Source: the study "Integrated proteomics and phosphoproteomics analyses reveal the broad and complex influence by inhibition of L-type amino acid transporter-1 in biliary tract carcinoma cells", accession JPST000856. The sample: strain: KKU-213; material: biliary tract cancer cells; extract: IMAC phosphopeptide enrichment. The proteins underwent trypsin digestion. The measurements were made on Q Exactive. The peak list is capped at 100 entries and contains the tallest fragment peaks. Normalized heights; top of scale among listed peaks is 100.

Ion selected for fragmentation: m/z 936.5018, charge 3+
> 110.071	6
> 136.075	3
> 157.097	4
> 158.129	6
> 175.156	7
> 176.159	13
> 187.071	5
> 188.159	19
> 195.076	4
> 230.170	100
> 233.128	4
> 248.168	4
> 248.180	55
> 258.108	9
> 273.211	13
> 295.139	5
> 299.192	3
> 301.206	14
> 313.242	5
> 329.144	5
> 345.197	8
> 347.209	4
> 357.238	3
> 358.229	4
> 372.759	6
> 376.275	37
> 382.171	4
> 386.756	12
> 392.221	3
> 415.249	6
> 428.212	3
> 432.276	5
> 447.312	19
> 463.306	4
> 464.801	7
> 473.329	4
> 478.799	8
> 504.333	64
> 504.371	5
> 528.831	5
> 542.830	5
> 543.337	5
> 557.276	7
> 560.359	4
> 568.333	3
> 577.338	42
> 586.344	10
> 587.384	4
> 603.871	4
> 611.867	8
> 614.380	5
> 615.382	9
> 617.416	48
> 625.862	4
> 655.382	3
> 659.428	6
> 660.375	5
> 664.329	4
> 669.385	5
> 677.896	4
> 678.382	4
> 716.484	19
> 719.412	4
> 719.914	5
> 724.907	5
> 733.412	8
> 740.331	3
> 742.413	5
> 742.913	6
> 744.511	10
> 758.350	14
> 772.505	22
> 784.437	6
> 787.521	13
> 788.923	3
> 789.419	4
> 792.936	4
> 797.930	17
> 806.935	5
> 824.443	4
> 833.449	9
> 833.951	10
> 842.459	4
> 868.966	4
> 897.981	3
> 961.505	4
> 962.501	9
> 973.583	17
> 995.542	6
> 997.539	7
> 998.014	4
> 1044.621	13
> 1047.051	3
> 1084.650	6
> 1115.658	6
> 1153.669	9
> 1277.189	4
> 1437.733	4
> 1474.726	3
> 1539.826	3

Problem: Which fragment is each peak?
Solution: 376.275 is y1 | 447.312 is y2 | 504.333 is y3 | 617.416 is y4 | 716.484 is y5 | 787.521 is y6 | 973.583 is y8 | 1044.621 is y9 | 1115.658 is y10 | 301.206 is b1 | 358.229 is b2 | 415.249 is b3 | 772.505 is b4 | 386.756 is b4^2 | 478.799 is b6^2 | 1084.650 is b7 | 542.830 is b7^2 | 1539.826 is y14-NH3 | 1153.669 is b8-H3PO4 | 577.338 is b8-H3PO4^2 | 625.862 is b9-H3PO4^2 | 669.385 is b10-H3PO4^2 | 733.412 is b11-H3PO4^2 | 797.930 is b12-H3PO4^2 | 833.449 is b13-H3PO4^2 | 868.966 is b14-H3PO4^2 | 1047.051 is b18-H3PO4^2 | 273.211 is a1 | 744.511 is a4 | 187.071 is internal-GE | 258.108 is internal-QE | 329.144 is internal-QEA | 230.170 is cleaved tag | 833.951 is b13-H3PO4^2 isotope

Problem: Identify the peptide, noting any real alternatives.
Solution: (+229.16)-AGGK(+229.16)PSQS(+79.97)PSQEAAGEAVLGAK(+229.16)
Certainty: very high, 98%

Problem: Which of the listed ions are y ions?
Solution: y1, y2, y3, y4, y5, y6, y8, y9 and y10.